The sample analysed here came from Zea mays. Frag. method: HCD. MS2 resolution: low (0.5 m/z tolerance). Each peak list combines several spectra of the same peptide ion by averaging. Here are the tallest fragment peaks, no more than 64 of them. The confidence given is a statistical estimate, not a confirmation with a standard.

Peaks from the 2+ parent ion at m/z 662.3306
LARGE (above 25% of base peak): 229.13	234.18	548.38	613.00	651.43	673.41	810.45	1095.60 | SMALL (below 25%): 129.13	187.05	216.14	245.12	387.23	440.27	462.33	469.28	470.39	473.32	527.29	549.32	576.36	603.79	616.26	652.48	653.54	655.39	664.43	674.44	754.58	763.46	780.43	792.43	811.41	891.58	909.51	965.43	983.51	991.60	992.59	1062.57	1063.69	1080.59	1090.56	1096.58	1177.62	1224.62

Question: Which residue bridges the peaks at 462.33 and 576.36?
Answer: The match is asparagine (N): gap 114.03, residue mass 114.04.

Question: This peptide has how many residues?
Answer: 12 residues.

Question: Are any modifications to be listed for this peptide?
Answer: No, there is none to report.

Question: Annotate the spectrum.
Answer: 129.13 -> y(1)-H2O+; 216.14 -> y(2)-H2O+; 229.13 -> b(2)+; 234.18 -> y(2)+; 387.23 -> a(4)+; 462.33 -> y(4)+; 548.38 -> y(10)++; 576.36 -> y(5)+; 603.79 -> y(11)-H2O++; 613.00 -> y(11)++; 651.43 -> b(6)+; 652.48 -> b(6)+ isotope; 653.54 -> precursor-H2O++; 655.39 -> y(6)-H2O+; 673.41 -> y(6)+; 674.44 -> y(6)+ isotope; 792.43 -> y(7)-H2O+; 810.45 -> y(7)+; 811.41 -> y(7)+ isotope; 891.58 -> y(8)-H2O+; 909.51 -> y(8)+; 991.60 -> b(9)+; 992.59 -> b(9)+ isotope; 1062.57 -> a(10)+; 1090.56 -> b(10)+; 1095.60 -> y(10)+; 1096.58 -> y(10)+ isotope; 1177.62 -> b(11)+; 1224.62 -> y(11)+

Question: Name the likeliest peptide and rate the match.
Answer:
  VEGEVHPNEVSK, almost certain, 99%

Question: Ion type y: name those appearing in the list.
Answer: y2, y4, y5, y6, y7, y8, y10 and y11.

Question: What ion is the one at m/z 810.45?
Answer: The peak at m/z 810.45 is y(7)+: the last 7 residues (HPNEVSK), charge 1+.

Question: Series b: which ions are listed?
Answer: b2, b6, b9, b10 and b11.